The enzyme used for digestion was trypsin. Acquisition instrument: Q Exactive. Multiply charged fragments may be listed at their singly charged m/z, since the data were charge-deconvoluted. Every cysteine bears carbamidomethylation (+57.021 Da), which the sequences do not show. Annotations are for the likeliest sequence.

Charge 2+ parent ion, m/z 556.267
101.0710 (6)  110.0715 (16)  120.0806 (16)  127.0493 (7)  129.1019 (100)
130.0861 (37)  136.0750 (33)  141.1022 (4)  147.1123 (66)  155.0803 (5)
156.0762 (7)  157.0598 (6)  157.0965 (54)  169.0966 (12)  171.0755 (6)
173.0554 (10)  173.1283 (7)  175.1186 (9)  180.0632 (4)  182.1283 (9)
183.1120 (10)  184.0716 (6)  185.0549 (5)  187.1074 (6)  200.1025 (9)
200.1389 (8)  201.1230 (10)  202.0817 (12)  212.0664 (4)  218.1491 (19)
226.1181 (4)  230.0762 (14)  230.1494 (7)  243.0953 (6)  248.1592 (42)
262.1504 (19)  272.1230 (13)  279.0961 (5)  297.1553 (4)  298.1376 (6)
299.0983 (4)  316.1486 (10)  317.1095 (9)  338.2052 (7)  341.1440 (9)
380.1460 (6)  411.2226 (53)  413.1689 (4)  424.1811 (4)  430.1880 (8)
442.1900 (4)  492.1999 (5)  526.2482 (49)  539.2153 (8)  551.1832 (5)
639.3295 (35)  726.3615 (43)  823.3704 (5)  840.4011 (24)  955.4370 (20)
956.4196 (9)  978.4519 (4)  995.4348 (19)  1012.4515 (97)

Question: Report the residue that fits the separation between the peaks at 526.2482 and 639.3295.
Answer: Between the peaks lies a gap of 113.0813, matching leucine or isoleucine (L/I), for which the residue mass is 113.0841.

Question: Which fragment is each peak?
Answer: a2 (129.1019), y1-17 (130.0861), imm(Y) (136.0750), y1 (147.1123), b2 (157.0965), internal GD (173.0554), internal SL-28 (173.1283), internal SL-18 (183.1120), internal NS-18 (184.0716), internal SL (201.1230), internal NS (202.0817), internal DN (230.0762), y2-18 (230.1494), y2 (248.1592), b3 (272.1230), internal DY (279.0961), internal SLD-18 (298.1376), internal DNS-18 (299.0983), internal SLD (316.1486), internal DNS (317.1095), internal DYT (380.1460), y3 (411.2226), internal DNSL (430.1880), y4 (526.2482), y5 (639.3295), y6 (726.3615), y7-17 (823.3704), y7 (840.4011), y8 (955.4370), y9-17 (995.4348), y9 (1012.4515)

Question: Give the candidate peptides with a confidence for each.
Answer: VGDNSLDYTK [very strong]

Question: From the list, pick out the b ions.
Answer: b2 and b3.

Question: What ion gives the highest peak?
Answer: Peak m/z 129.1019 -> a2: the first 2 residues (VG), charge 1+, minus CO.

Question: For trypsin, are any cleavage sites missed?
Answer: It has none.